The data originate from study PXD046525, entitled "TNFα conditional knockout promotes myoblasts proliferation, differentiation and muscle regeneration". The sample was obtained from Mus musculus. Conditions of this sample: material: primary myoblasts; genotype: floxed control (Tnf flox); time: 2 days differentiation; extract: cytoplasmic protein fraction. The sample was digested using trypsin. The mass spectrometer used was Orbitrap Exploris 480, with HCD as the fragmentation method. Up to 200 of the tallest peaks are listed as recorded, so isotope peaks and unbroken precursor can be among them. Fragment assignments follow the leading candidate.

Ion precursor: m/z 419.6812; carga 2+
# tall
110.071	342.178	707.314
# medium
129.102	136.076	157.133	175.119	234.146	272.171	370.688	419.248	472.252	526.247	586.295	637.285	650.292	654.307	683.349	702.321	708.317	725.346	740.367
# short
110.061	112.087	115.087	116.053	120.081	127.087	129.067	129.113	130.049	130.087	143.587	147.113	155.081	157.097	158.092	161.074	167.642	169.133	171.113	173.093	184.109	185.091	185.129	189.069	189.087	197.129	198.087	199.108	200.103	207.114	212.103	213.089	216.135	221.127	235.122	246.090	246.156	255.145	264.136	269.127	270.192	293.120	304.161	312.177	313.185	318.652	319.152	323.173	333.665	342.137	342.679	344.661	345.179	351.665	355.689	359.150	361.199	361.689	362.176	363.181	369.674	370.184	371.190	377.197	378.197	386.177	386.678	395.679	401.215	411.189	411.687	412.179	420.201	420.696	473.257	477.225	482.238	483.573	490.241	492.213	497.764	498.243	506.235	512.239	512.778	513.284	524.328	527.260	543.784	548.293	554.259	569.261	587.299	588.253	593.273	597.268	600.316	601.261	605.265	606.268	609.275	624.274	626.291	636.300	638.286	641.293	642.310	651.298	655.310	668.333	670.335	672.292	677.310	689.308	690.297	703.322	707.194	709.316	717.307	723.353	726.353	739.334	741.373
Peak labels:
y1+ +R: 175.119
y2+ +A: 246.156
y3+ +M: 377.197
y4+ +E: 506.235
y5+ +S: 593.273
y6+ +G: 650.292
y7+ +G: 707.314
b2+ +MG: 189.069
b3+ +G: 246.090
y1-NH3+: 158.092
y7-H2O+: 689.308
y7-NH3+: 690.297
a2+: 161.074
imm R-NH3: 112.087
imm R: 129.113
y3+ iso1: 378.197
y6+ iso1: 651.298
y7+ iso1: 708.317
y7+ iso2: 709.316
Best candidate: MGGSEMAR - very strong, 99%
Modified residues: none; Precursor error: +0.6 ppm; Share of listed intensity explained: 25%; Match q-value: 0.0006; Protein's organism: Mus musculus; Neutral mass: 837.348 Da